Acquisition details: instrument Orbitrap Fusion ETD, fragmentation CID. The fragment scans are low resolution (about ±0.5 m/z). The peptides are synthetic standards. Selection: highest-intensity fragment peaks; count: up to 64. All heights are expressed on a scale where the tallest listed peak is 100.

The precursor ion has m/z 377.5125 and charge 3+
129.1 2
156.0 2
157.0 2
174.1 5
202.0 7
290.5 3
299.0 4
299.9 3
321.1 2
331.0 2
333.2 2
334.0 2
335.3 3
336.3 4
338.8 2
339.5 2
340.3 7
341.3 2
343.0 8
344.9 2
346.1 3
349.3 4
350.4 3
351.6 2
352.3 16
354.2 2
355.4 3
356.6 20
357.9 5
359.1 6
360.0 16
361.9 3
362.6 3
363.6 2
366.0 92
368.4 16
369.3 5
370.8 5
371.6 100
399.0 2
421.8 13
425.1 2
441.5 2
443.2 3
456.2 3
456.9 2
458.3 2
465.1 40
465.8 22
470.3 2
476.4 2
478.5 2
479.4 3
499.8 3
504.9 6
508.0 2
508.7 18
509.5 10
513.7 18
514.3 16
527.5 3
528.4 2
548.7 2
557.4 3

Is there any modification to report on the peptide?
No, there is none to report.

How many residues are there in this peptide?
Residues: 10.

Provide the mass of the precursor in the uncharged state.
The value is 1129.516 Da, the product of (m/z − 1.00728) and 3.

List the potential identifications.
NSSYVHSSLH [almost certain, 99%]

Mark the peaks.
202.0	b2
371.6	parent-H2O+++
421.8	y7++
443.2	y4
465.1	y8++
508.7	y9++

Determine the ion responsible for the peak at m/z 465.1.
Assignment for m/z 465.1: y8++, i.e. the last 8 residues (SYVHSSLH), charge 2+.

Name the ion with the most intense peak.
The ion observed at m/z 371.6 is parent-H2O+++. It represents the whole peptide after loss of water.